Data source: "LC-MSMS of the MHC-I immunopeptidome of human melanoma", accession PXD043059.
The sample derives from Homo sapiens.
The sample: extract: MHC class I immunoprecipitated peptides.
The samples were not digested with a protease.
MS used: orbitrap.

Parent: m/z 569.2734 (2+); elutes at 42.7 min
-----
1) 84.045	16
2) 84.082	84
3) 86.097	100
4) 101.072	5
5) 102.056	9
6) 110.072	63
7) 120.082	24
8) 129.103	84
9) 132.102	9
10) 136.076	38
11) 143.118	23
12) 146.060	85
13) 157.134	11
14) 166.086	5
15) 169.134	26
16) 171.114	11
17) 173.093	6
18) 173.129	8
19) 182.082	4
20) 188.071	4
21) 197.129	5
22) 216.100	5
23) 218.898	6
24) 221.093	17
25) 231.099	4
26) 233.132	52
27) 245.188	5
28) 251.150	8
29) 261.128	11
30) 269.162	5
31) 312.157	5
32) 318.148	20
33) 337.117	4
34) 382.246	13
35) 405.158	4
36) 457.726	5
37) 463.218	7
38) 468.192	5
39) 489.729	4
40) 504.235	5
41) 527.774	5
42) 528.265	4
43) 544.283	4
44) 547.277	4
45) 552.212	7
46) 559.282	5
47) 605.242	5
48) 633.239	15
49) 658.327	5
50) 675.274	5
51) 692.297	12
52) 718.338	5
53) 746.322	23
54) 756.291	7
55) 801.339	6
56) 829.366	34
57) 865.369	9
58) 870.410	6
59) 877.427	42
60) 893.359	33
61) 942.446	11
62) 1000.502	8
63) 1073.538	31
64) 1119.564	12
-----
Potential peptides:
* M(ox)LDENHHLI [probable]
Modified residues: oxidation on M1; Formula: C48H76N14O16S; Calculated mass: 1136.5284 Da; Error: +3.3 ppm; Cleavages seen: 4 of 8; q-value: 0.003; Species: Homo sapiens; Neutral mass: 1136.532 Da; Order not shown by the fragments: M1-L2, D3-H6
Peak labels: 132.10 y1, 245.19 y2, 382.25 y3, 877.43 y7, 261.13 b2, 756.29 b6, 893.36 b7, 197.13 b2-CH4SO, 312.16 b3-CH4SO, 829.37 b7-CH4SO, 942.45 b8-CH4SO, 233.13 a2, 865.37 a7, 84.05 imm E-H2O, 86.10 imm L/I, 102.06 imm E, 110.07 imm H